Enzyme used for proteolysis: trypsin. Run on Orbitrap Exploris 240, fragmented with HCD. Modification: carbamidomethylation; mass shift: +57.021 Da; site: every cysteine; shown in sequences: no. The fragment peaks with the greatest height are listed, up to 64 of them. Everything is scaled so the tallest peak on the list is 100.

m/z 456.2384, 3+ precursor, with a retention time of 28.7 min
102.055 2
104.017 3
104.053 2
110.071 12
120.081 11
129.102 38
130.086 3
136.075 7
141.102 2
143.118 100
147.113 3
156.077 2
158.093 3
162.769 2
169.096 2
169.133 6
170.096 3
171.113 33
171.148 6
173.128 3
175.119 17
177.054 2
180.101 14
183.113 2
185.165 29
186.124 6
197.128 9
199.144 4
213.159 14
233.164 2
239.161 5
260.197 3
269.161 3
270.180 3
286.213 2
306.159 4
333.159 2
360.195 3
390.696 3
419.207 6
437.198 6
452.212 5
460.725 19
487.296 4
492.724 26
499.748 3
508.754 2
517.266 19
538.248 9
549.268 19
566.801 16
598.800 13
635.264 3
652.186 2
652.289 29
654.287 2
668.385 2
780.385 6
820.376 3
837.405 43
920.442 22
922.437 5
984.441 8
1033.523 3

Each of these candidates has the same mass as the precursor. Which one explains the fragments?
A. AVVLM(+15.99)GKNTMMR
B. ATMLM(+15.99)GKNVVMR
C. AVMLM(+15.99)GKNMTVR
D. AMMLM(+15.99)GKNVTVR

Final answer: A, AVVLM(+15.99)GKNTMMR. Per candidate, the matched b and y ions number 15 for A, 2 for B, 3 for C and 1 for D.

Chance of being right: 99%
Assignments: {"imm(M)": 104.05, "a2": 143.12, "y1-NH3": 158.09, "b2": 171.11, "int(VV-CO)": 171.15, "y1": 175.12, "int(VL-CO)": 185.17, "int(GK)": 186.12, "int(VV)": 199.14, "int(VL)": 213.16, "b3": 270.18, "y2": 306.16, "int(M(+15.99)GK)": 333.16, "int(VLM(+15.99))": 360.20, "y6²⁺": 390.70, "y7²⁺": 419.21, "y3": 437.20, "y8-CH4SO²⁺": 460.73, "y8²⁺": 492.72, "y9-CH4SO²⁺": 517.27, "y4": 538.25, "y9²⁺": 549.27, "y10-CH4SO²⁺": 566.80, "y10²⁺": 598.80, "y5-NH3": 635.26, "y5": 652.29, "y6": 780.39, "y7-NH3": 820.38, "y7": 837.41, "y8-CH4SO": 920.44, "y8": 984.44, "y9-CH4SO": 1033.52}